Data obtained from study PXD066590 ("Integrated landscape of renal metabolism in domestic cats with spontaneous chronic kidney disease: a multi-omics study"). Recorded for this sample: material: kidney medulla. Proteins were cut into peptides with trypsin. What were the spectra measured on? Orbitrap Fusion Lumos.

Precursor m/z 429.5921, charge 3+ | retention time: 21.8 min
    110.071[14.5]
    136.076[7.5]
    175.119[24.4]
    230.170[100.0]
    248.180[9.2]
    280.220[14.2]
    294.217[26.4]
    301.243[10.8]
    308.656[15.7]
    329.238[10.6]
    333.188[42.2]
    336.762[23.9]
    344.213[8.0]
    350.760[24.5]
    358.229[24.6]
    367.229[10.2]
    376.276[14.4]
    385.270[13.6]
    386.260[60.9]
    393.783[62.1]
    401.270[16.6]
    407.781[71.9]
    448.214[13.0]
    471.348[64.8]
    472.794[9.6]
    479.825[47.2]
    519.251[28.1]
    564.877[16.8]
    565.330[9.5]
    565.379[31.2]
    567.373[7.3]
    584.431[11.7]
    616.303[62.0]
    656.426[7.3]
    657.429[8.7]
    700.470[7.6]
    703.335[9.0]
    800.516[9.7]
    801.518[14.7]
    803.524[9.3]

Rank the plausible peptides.
1. LK[+229.1629]LSPADGTR (confidence 0.99)

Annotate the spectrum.
175.119 = y1, 333.188 = y3, 448.214 = y4, 519.251 = y5, 616.303 = y6, 308.656 = y6++, 703.335 = y7, 471.348 = b2, 584.431 = b3, 230.170 = tag ion